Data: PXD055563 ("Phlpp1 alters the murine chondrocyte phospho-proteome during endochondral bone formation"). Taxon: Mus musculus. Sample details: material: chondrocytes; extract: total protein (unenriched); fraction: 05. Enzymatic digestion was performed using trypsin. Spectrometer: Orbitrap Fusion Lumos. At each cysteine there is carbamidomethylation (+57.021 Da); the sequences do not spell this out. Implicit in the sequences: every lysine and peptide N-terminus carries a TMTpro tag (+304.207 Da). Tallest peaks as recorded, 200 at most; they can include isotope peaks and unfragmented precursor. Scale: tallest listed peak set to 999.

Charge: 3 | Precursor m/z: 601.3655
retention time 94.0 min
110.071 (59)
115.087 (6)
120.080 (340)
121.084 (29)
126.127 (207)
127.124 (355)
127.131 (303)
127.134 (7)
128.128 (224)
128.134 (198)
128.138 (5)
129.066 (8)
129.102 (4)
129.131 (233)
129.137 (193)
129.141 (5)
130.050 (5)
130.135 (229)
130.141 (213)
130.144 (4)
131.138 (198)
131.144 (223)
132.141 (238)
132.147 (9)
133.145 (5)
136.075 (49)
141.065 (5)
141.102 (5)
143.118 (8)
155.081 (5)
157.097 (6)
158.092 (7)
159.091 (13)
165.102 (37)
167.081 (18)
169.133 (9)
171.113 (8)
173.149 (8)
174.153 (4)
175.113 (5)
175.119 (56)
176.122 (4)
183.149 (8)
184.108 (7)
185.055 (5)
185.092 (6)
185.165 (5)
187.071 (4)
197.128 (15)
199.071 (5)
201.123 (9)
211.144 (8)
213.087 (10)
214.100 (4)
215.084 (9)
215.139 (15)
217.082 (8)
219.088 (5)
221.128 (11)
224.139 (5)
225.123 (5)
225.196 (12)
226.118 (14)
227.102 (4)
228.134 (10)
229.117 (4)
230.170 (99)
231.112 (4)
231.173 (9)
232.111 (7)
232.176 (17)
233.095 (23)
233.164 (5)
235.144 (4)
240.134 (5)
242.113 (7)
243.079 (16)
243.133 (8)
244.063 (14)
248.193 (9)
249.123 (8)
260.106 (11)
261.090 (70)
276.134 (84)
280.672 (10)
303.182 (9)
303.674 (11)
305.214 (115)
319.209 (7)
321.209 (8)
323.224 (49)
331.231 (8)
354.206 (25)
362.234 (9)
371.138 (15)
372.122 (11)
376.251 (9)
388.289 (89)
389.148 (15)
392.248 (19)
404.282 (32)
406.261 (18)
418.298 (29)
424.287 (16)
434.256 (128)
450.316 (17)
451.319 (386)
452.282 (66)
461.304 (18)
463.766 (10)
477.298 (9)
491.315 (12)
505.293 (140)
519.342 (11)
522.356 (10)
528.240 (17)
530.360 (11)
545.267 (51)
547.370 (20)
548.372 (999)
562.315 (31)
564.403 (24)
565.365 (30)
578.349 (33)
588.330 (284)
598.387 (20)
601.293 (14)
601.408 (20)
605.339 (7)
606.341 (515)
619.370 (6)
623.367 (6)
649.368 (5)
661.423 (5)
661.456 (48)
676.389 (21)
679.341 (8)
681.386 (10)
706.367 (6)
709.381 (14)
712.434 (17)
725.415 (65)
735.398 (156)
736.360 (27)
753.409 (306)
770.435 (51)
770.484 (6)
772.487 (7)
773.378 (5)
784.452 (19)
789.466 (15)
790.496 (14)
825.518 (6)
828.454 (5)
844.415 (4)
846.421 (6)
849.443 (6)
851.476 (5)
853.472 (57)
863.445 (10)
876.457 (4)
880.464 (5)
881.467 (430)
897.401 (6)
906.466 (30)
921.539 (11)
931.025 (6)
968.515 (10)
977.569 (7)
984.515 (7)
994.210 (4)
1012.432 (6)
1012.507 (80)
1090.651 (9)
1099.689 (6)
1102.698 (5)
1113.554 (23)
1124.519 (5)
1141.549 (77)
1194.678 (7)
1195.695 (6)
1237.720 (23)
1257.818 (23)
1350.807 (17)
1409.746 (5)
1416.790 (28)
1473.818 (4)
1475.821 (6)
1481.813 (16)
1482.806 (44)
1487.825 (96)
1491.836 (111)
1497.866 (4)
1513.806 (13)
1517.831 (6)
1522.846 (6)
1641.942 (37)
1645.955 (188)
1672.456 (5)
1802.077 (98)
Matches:
1) FIFLKPGSER [0.90]
Elemental formula: C73[13C]14H138N16[15N]4O20
Theoretical neutral mass: 1801.0747 Da
Precursor mass error: -0.0 ppm
Share of listed intensity explained: 38%
Backbone bonds with an ion: 6 of 9
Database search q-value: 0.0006
Protein's organism: Mus musculus
Neutral mass: 1801.075 Da
Fragment annotation:
120.080 F immonium
121.084 F immonium isotope
126.127 tag reporter
127.124 tag reporter
127.131 tag reporter
127.134 tag reporter
128.128 tag reporter
128.134 tag reporter
128.138 tag reporter
129.131 tag reporter
129.137 tag reporter
129.141 tag reporter
130.135 tag reporter
130.141 tag reporter
130.144 tag reporter
131.138 tag reporter
131.144 tag reporter
132.141 tag reporter
132.147 tag reporter
133.145 tag reporter
158.092 y1-NH3
175.119 y1
176.122 y1 isotope
305.214 whole tag
424.287 a1
452.282 b1
528.240 y5-NH3
545.267 y5
565.365 b2
712.434 b3
825.518 b4
977.569 y6
1090.651 y7
1237.720 y8
1257.818 b5
1350.807 y9
1802.077 p
Probably co-isolated: EATFQMELPK, 3+, precursor 601.34. Ions: y1 451.319, b2 505.293, y2 548.372, b3 606.341, y3 661.456, b4 753.409, y4 790.496, b5 881.467, y5 921.539, b6 1012.507, b7 1141.549